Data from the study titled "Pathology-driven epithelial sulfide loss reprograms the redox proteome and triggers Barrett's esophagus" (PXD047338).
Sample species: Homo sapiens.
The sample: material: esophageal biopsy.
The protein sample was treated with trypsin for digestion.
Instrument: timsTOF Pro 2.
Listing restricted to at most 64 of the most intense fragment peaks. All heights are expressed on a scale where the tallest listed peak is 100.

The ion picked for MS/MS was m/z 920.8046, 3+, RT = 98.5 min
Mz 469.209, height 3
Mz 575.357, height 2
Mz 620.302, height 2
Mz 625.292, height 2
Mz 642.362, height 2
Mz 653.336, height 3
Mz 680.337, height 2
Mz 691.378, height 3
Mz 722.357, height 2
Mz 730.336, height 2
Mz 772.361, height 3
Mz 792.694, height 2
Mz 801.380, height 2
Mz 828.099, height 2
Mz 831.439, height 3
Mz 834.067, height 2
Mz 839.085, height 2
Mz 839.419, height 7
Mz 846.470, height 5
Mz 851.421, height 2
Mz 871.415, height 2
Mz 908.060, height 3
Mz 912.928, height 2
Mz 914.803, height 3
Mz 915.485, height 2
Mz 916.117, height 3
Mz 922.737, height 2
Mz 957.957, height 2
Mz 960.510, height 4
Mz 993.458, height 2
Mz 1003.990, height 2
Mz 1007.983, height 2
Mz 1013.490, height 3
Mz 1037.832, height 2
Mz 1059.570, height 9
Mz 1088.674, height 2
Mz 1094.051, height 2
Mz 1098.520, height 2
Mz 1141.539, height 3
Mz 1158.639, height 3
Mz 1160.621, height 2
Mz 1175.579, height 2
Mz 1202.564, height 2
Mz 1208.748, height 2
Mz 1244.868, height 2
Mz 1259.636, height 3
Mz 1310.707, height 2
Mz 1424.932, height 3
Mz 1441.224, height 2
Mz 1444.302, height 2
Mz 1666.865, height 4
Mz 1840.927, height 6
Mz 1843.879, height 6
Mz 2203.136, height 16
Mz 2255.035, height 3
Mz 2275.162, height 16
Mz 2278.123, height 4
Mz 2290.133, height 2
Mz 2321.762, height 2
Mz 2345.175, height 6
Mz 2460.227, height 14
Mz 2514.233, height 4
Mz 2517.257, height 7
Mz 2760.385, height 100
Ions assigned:
y5: 575.357
y8: 846.470
y9: 960.510
y10: 1059.570
y11: 1158.639
y22: 2275.162
y24: 2460.227
b18(2+): 851.421
b20(2+): 957.957
y21-NH3(2+): 1094.051
b6-NH3: 469.209
b24-NH3(2+): 1141.539
precursor-H2O(3+): 914.803
precursor: 2760.385
Best match: GSGVNAAGDGTIREGM[+15.9949]LVVNGVDLLSSR, 90%
Modifications: oxidation on M16 | Bonds covered: 7 of 27 | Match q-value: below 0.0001 | Protein: Protein-glutamine gamma-glutamyltransferase K (TGM1, P22735) | Location: 94-121 | Order not fixed by the main ion series: G1-V4, N5-A6, A7-L17, G21-D23, L24-R28